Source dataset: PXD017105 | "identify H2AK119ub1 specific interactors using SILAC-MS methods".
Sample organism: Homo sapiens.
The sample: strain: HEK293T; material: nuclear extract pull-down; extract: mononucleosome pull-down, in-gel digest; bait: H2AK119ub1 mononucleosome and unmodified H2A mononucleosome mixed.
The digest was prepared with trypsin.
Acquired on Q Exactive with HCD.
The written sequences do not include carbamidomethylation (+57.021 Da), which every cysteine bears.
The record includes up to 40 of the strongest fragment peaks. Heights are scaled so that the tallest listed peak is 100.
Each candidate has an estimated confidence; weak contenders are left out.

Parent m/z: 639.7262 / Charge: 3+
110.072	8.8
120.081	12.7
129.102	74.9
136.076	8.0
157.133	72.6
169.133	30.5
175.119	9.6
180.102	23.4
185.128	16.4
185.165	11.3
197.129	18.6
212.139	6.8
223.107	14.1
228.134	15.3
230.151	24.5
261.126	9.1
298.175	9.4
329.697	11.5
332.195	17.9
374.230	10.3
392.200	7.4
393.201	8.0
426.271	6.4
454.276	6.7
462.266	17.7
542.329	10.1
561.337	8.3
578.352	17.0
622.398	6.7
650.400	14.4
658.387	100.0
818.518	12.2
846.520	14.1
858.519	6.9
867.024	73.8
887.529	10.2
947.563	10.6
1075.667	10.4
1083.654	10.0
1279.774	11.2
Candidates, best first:
  AIPVTRPVPVTKPVTVSR, probability 0.90
Elemental formula: C87H153N25O23; Monoisotopic mass: 1916.1571 Da; Precursor mass error: -0.2 ppm; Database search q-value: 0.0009; Protein match: Zinc finger protein 512B (ZNF512B, Q96KM6); Organism: Homo sapiens; Measured neutral mass: 1916.157 Da; Residues the ladder does not order: A1-I2, P3-R6, P7-V8, P9-V10, T11-K12, T15-S17
Labelled peaks: a2 (157.133), internal-PV-CO (169.133), y1 (175.119), b2 (185.128), internal-PV (197.129), internal-TK-H2O (212.139), internal-TK (230.151), internal-PVT (298.175), y6 2+ (329.697), internal-PVTK (426.271), internal-PVTR (454.276), y4 (462.266), y10 2+ (542.329), y5 (561.337), y16 3+ (578.352), internal-PVTRPV (650.400), y6 (658.387), y16 2+ (867.024), y8 (887.529), y10 (1083.654), y12 (1279.774)